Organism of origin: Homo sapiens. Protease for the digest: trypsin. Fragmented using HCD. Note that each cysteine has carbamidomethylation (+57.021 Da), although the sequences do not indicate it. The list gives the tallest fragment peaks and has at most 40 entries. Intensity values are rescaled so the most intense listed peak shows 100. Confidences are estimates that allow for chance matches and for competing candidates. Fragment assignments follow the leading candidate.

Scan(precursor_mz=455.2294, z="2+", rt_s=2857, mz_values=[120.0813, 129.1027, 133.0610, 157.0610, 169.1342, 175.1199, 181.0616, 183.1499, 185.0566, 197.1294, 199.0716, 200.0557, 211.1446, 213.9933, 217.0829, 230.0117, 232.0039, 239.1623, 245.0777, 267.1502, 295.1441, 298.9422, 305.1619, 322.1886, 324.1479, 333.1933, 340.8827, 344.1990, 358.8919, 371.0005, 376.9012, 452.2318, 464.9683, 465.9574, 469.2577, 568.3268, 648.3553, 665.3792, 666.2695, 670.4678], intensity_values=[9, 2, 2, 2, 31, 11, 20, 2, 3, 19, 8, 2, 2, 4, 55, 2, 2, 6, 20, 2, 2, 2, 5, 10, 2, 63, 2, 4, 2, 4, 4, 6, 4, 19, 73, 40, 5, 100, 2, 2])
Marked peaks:
ion	m/z
immonium F	120.0813
int. PV-CO	169.1342
y_1	175.1199
int. PV	197.1294
a_2	217.0829
b_2	245.0777
int. FF-CO	267.1502
int. FF	295.1441
y_2-NH3	305.1619
y_2	322.1886
y_5++	333.1933
int. PVF	344.1990
y_3-NH3	452.2318
y_3	469.2577
y_4	568.3268
y_5-NH3	648.3553
y_5	665.3792
Interpretation: DQ[+0.9840]PVFFR
Confidence: confident, 99%
Modifications: deamidation on Q2 | Chemical formula: C43H60N10O12 | Theoretical neutral mass: 908.4392 Da | Error: +5.5 ppm | Protein: Autophagy-related protein 2 homolog B (ATG2B, Q96BY7) | Position in protein: 1803-1809 | Observed mass: 908.444 Da | Order not fixed by the main ion series: D1-Q2